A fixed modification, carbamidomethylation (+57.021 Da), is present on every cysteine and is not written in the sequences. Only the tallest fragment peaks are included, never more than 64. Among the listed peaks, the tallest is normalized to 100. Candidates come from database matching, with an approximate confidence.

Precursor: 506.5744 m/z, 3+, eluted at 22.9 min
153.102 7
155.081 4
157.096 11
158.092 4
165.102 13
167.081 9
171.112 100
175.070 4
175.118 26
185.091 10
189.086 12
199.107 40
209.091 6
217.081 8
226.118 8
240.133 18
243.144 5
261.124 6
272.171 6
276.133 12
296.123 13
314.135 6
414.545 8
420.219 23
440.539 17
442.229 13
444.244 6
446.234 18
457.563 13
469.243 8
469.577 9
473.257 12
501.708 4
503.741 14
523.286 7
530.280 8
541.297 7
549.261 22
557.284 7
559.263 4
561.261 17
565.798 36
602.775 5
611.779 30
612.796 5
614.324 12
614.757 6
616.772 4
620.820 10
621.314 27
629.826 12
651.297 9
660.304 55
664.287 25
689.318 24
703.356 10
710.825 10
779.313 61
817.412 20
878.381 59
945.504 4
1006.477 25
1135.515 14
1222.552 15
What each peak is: 175.12: y1 +R | 420.22: y4 +SSA | 549.26: y5 +E | 664.29: y6 +D | 779.31: y7 +D | 878.38: y8 +V | 1006.48: y9 +K | 503.74: y9^2 | 1135.52: y10 +E | 1222.55: y11 +S | 611.78: y11^2 | 660.30: y12^2 +P | 440.54: y12^3 | 710.83: y13^2 +T | 199.11: b2 +PT | 158.09: y1-NH3 | 559.26: y10-H2O^2 | 602.78: y11-H2O^2 | 651.30: y12-H2O^2 | 171.11: a2 | 157.10: internal-PS-CO | 167.08: internal-PS-H2O | 175.07: internal-SS | 185.09: internal-PS | 189.09: internal-SE-CO | 217.08: internal-SE | 296.12: internal-PSE-H2O | 314.14: internal-PSE | 442.23: internal-PSEK | 444.24: internal-SEKV | 541.30: internal-PSEKV
Candidate peptides:
1. PTPSEKVDDESSAR: firm, 99%
Protein: Neurofilament protein (NF220, Q25388); Position in protein: 859-872; Residues whose order the peaks leave open: S11-A13

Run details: Organisms in this study: Homo sapiens and Doryteuthis pealeii. Proteins were subjected to digestion with trypsin. Run on Orbitrap Exploris 480, fragmented with HCD.